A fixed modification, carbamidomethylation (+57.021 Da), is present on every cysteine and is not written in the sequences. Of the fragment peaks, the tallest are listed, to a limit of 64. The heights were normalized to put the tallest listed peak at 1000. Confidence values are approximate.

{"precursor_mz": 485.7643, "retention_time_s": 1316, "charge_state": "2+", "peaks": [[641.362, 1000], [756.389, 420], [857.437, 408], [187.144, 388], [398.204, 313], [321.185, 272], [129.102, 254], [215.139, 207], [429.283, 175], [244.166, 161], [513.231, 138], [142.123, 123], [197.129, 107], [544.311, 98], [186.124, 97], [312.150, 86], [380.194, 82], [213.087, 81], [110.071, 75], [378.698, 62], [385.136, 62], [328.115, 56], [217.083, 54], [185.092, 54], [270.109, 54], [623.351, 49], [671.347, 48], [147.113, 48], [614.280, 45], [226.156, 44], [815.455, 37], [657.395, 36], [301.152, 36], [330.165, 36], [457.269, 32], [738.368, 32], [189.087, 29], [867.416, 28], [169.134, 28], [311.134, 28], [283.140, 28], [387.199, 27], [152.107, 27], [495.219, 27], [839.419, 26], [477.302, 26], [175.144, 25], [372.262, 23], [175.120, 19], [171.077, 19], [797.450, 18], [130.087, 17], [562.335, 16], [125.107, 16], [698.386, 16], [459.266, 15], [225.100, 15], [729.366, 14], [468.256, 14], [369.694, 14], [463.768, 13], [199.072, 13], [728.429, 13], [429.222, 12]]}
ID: ITDPDGKPK
Match probability: 0.99
Other possibilities: none close
Formula: C42H71N11O15
Calculated mass: 969.5131 Da
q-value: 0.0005
Protein: Filamin-A isoform X1 (flna, A0A8M3AYA1)
Cleavage: one end was not made by the enzyme
Peak annotations:
  129.102 y1-H2O
  130.087 y1-NH3
  147.113 y1
  185.092 internal-DP-CO
  186.124 internal-GK
  187.144 a2
  189.087 internal-TD-CO
  197.129 b2-H2O
  199.072 internal-TD-H2O
  213.087 internal-DP
  215.139 b2
  217.083 internal-TD
  226.156 y2-H2O
  244.166 y2
  270.109 internal-PDG
  301.152 internal-DGK
  321.185 y6 2+
  328.115 internal-DPD
  330.165 b3
  369.694 y7-H2O 2+
  372.262 y3
  378.698 y7 2+
  385.136 internal-DPDG
  398.204 internal-PDGK
  429.222 y8 2+
  429.283 y4
  544.311 y5
  623.351 y6-H2O
  641.362 y6
  756.389 y7
  839.419 y8-H2O
  857.437 y8

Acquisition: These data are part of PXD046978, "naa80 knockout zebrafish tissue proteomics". The analysed material came from Danio rerio. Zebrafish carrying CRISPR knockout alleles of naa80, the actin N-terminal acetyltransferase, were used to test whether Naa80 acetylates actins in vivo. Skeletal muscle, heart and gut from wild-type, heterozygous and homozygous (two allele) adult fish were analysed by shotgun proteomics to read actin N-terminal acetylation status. Experimental condition: material: gut; genotype: wild type. Digestion: trypsin. Spectra were acquired by HCD fragmentation; the instrument was Orbitrap Exploris 480.